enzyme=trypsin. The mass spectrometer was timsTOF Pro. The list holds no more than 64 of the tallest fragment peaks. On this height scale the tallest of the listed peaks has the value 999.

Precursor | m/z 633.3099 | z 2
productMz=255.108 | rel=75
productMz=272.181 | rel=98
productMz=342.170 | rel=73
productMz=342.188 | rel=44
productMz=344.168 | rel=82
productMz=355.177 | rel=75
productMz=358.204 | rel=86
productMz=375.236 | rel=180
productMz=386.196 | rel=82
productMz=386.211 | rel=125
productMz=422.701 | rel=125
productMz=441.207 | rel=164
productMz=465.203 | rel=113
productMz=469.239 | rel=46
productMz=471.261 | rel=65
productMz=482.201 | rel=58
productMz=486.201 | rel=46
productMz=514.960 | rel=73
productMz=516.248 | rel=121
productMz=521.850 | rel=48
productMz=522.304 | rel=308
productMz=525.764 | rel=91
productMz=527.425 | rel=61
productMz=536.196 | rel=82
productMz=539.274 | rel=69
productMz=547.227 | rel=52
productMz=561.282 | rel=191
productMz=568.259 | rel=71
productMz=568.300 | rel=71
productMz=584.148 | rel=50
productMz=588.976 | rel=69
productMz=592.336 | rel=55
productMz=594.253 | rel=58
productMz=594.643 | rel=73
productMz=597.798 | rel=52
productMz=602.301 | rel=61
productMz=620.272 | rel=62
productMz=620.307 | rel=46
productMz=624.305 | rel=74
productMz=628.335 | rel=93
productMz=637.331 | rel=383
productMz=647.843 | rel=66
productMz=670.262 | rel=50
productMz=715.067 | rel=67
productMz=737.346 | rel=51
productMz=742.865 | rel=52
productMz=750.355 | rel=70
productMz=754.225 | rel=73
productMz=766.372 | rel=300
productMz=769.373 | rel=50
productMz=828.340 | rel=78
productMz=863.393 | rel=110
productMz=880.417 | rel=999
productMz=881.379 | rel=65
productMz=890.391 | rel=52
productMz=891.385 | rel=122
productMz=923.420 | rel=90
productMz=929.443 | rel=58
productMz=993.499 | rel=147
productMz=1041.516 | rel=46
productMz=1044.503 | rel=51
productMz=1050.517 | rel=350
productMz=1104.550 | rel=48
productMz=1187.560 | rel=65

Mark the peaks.
375.236 = y3 +TVR, 522.304 = y4 +F, 637.331 = y5 +N[Deamidated], 766.372 = y6 +E, 880.417 = y7 +N, 993.499 = y8 +L, 1050.517 = y9 +G, 525.764 = y9 2+, 561.282 = y10 2+ +A, 891.385 = b9, 620.307 = y5-NH3, 863.393 = y7-NH3, 255.108 = b4-H2O, 624.305 = parent-H2O 2+

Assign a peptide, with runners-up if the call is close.
SGAGLNEN[Deamidated]FTVR [0.99]

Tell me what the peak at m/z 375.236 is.
The peak at m/z 375.236 is the ion y3, which here means the last 3 residues (TVR), charge 1+.

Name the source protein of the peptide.
Large ribosomal subunit protein bL19 (rplS, Q57AY9), residues 56 to 67.